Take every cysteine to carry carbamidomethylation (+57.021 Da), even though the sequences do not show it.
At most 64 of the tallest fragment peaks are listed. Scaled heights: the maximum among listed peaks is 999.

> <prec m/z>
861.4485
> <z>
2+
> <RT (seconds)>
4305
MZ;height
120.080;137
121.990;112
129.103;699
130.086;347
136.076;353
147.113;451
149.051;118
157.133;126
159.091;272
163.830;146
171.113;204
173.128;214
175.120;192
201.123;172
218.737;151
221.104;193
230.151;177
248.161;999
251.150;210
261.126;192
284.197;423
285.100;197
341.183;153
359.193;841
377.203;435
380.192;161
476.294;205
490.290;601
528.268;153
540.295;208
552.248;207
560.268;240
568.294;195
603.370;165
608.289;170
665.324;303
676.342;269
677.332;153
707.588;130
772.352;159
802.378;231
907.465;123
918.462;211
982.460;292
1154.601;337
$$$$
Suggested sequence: LGIM(ox)HGDIEHLIETK
Confidence in the match: 99%
PTMs: oxidation on M4
Calculated mass: 1720.8818 Da
Share of listed intensity explained: 65%
Protein: Xaa-Pro aminopeptidase (pepP, B4F0P2)
Location: 326-340
Species: Proteus mirabilis
Assigned peaks: 129.103 is y1-H2O, 130.086 is y1-NH3, 147.113 is y1, 171.113 is b2, 230.151 is y2-H2O, 248.161 is y2, 251.150 is HL internal, 261.126 is IM(ox) internal, 284.197 is b3, 285.100 is M(ox)H internal, 359.193 is y3-H2O, 377.203 is y3, 380.192 is IEH internal, 490.290 is y4, 540.295 is y9-H2O++, 560.268 is b10++, 568.294 is b5, 603.370 is y5, 676.342 is b7-CH4SO, 918.462 is b9-CH4SO, 982.460 is b9, 1154.601 is y10

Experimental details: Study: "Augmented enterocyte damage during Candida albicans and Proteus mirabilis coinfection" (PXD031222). Species listed for the study: Candida albicans and Proteus mirabilis HI4320. The sample: strain: HI4320; medium: KBM cell culture medium; treatment: none (unconditioned medium); time: 5 h. For digestion, trypsin was used. The instrument used was Q Exactive HF.